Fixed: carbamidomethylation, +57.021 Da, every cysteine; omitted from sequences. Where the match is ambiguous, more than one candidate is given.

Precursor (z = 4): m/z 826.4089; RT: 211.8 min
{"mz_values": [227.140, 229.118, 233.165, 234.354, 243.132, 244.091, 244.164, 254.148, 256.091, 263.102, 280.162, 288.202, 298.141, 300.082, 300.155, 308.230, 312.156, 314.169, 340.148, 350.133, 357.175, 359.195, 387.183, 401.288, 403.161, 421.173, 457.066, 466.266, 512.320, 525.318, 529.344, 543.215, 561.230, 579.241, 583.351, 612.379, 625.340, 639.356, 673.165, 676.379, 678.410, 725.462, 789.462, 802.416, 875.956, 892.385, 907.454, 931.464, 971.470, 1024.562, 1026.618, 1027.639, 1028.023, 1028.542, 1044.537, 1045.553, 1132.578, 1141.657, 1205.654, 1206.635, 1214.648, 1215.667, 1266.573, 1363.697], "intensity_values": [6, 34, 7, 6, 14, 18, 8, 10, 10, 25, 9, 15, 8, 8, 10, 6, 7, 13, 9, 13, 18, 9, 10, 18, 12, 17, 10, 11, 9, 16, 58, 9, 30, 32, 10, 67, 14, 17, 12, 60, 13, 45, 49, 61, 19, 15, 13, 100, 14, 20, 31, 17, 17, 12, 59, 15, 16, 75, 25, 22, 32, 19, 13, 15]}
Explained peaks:
m/z 1141.66: y10-CH4SO
m/z 612.38: y5-CH4SO
m/z 676.38: y5
m/z 529.34: y4
m/z 789.46: y6
m/z 725.46: y6-CH4SO
m/z 579.24: b6
m/z 561.23: b6-H2O
m/z 1205.65: y10
m/z 401.29: y3
m/z 357.18: int LDQ
m/z 421.17: b4
m/z 1028.02: y17^2
m/z 288.20: y2
m/z 971.47: y16^2
m/z 314.17: int IAE
m/z 350.13: int FDS
m/z 907.45: y15^2
m/z 403.16: b4-H2O
m/z 512.32: y4-NH3
Matches: {"SAFDSAIAELDQLQDDSYKDSTLIM(ox)QLLR": 0.90}
Share of listed intensity explained: 43%; Bonds covered: 11 of 28; Residues the ladder does not order: S1-D4, S5-A6, I7-Q12, D15-K19, D20-L23, L28-R29

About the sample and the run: Biological source: Schistosoma mansoni. Digestion protease: trypsin.